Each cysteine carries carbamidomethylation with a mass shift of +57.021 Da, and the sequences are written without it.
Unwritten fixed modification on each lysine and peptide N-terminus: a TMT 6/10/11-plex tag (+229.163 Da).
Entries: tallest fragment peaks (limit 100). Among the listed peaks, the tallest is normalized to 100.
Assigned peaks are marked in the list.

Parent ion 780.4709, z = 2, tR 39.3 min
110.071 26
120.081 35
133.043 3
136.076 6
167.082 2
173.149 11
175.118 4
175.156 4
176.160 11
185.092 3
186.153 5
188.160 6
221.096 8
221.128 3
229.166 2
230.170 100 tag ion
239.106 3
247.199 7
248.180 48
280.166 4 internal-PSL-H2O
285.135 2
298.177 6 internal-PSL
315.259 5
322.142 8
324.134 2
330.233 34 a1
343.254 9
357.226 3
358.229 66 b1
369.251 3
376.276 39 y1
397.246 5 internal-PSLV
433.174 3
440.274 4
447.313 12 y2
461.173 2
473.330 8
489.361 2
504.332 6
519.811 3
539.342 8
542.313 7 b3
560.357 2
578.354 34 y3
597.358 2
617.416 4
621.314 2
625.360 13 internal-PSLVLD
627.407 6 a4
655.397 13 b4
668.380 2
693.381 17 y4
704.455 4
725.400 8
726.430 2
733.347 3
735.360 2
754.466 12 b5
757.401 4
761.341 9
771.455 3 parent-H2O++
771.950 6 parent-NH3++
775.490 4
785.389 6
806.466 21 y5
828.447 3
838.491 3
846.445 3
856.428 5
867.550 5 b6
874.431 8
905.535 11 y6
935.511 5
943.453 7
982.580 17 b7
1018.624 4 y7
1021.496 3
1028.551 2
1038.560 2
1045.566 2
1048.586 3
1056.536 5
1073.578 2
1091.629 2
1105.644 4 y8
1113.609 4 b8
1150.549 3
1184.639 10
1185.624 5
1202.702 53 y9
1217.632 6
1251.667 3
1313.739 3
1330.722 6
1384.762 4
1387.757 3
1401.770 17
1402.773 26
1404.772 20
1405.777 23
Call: QPSLVLDMAK (probable, 90%)
PTMs: only the fixed ones; Explained intensity: 50%; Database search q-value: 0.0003; From protein: Retinol-binding protein 3 (RBP3, P10745); Position in protein: 24-33; Taxon: Homo sapiens; Neutral mass: 1558.927 Da; Specificity: one end was not made by the enzyme; Order not shown by the fragments: none

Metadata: The origin of the sample is Homo sapiens. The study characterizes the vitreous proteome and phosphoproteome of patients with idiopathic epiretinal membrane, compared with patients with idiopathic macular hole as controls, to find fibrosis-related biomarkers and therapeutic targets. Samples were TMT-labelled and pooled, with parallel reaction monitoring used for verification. Experimental condition: material: vitreous humor. Peptides were produced with trypsin as the protease. Mass spectrometer Orbitrap Exploris 480, fragmentation HCD.